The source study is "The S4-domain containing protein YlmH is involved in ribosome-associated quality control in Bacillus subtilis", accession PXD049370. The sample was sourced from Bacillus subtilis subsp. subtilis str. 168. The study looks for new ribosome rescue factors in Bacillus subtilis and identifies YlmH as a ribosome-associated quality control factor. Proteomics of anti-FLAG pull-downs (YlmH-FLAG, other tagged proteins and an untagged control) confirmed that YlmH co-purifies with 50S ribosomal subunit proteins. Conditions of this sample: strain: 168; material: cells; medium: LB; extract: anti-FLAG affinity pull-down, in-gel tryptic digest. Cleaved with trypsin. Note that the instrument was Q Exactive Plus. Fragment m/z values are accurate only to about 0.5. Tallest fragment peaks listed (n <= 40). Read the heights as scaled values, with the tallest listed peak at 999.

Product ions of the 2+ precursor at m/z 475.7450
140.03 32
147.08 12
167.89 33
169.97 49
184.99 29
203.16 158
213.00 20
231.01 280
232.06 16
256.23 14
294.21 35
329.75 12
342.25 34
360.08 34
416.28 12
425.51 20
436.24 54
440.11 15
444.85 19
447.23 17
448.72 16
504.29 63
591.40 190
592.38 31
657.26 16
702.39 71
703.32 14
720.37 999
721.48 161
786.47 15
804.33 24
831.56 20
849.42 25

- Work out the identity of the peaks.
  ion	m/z
y1+	147.08
a2+	203.16
b2-H2O+	213.00
b2+	231.01
y2+	294.21
b3-H2O+	342.25
b3+	360.08
y4+	504.29
y5+	591.40
y5+ isotope	592.38
b6+	657.26
y6-H2O+	702.39
y6+	720.37
y6+ isotope	721.48
b7+	804.33
y7+	849.42

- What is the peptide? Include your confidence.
  TEESPIFK
Reliability: confident

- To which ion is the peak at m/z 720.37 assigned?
  The peak at m/z 720.37 belongs to y6+, i.e. the last 6 residues (ESPIFK), charge 1+.

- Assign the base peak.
  Ion y6+ is the peak at m/z 720.37: the last 6 residues (ESPIFK), charge 1+.